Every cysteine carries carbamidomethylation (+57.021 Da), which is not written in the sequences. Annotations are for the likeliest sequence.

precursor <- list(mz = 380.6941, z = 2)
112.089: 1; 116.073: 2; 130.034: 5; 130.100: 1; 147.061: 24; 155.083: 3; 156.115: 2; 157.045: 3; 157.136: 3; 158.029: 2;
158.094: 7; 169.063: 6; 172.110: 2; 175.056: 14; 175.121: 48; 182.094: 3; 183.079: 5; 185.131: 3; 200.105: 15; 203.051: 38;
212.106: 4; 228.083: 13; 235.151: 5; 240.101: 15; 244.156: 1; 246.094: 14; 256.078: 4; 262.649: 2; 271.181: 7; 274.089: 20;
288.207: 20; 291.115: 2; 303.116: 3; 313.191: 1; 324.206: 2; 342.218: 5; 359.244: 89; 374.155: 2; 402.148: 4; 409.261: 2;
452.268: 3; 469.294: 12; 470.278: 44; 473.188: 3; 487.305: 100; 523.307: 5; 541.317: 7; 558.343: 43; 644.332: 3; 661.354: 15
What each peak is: immonium R-NH3 = 112.089, AL-CO internal = 157.136, y1-NH3 = 158.094, AQ-CO internal = 172.110, a1 = 175.056, y1 = 175.121, AL internal = 185.131, AQ internal = 200.105, b1 = 203.051, y4++ = 244.156, a2 = 246.094, b2-H2O = 256.078, y2-NH3 = 271.181, b2 = 274.089, y2 = 288.207, QAL internal = 313.191, y3-NH3 = 342.218, y3 = 359.244, a3 = 374.155, b3 = 402.148, y4-H2O = 469.294, y4-NH3 = 470.278, b4 = 473.188, y4 = 487.305, y5-NH3 = 541.317, y5 = 558.343
Suggested sequence: (ac)-CAQALR [high]
Modifications: acetylation on the N-terminus
Precursor mass error: +5.1 ppm
Measured neutral mass: 759.374 Da
Residues the ladder does not order: none

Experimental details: The sample was taken from Homo sapiens. Fragmented by HCD.